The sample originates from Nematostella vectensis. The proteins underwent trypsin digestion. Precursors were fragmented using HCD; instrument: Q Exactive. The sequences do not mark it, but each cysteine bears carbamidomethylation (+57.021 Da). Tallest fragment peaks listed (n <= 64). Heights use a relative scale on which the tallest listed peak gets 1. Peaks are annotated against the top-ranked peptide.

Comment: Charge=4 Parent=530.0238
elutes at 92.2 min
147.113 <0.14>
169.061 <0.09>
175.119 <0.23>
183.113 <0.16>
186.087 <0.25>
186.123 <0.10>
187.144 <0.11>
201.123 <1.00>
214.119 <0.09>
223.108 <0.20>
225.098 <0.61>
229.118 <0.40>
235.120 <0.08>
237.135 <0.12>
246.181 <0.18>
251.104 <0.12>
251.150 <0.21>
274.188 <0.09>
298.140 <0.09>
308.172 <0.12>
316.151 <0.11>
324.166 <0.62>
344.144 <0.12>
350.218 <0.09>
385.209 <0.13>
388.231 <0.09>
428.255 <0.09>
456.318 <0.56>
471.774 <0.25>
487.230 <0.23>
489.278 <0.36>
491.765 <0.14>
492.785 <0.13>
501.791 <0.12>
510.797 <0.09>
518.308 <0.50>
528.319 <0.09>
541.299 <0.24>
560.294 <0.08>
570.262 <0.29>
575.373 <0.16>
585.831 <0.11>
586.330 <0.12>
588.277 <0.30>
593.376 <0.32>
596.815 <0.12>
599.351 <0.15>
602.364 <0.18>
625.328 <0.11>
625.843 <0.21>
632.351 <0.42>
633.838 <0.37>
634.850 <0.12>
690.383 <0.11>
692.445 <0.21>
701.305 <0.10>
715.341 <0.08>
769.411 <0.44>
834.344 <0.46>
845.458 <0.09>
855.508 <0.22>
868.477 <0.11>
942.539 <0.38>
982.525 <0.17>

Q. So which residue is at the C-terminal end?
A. Lysine (K).

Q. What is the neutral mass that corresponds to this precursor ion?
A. Subtract 1.00728 from the m/z and multiply the result by 4: 2116.066 Da.

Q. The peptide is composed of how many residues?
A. 18 residues.

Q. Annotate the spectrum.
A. {"y1+ +K": 147.113, "y2+ +V": 246.181, "y4+ +PI": 456.318, "y5+ +H": 593.376, "y6+ +V": 692.445, "y7+ +Y": 855.508, "y7++": 428.255, "y8+ +S": 942.539, "y8++": 471.774, "y9++ +L": 528.319, "y10++ +D": 585.831, "b2+ +SH": 225.098, "b3+ +V": 324.166, "b4+ +Y": 487.230, "b5+ +T": 588.277, "b7+ +MD": 834.344, "b5-H2O+": 570.262, "b6-H2O+": 701.305, "internal DLS-H2O": 298.140, "internal DLS": 316.151, "internal DID": 344.144, "y10++ M+1": 586.330}

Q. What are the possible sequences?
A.
* SHVYTMDIDLSYVHPIVK (99%)

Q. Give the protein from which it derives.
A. G-protein coupled receptors family 1 profile domain-containing protein (NEMVEDRAFT_v1g241447, A7RXX4), residues 194 to 211.

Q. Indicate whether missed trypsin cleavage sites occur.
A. No missed cleavages.

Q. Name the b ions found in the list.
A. b2, b3, b4, b5 and b7.